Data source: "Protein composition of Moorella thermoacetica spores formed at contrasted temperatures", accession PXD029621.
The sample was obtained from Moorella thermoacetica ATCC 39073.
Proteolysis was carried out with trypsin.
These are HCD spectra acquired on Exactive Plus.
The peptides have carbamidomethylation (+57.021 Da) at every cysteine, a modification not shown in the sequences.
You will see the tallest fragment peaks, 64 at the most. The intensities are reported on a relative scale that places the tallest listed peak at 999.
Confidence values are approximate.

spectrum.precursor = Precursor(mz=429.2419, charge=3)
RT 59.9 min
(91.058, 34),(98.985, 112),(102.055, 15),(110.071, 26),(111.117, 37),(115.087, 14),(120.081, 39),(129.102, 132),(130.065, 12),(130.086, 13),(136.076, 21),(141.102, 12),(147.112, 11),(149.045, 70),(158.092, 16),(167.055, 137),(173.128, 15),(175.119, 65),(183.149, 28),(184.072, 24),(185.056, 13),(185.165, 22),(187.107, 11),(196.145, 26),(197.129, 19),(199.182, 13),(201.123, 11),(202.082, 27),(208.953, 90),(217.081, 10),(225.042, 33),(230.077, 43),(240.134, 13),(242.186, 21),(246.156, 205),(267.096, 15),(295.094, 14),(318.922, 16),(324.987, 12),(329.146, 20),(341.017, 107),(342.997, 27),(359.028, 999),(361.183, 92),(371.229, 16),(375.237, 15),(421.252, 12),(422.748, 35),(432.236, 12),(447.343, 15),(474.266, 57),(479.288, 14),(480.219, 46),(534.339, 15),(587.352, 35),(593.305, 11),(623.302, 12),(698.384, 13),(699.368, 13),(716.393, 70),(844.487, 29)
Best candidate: NDVIKEILDAR
P(correct): 0.50
Alternative assignments: NDVLKEILDAR (0.50)
Leucine and isoleucine cannot be told apart here.
Measured neutral mass: 1284.704 Da
Peak identities for the leading candidate: {"y1": 175.119, "y2": 246.156, "y3": 361.183, "y4": 474.266, "y5": 587.352, "y6": 716.393, "y7": 844.487, "y7^2": 422.748, "y8^2": 479.288, "b2": 230.077, "b3": 329.146, "b6": 699.368, "y1-17": 158.092, "y6-18": 698.384, "a2": 202.082, "internal IKE": 371.229, "E immonium": 102.055}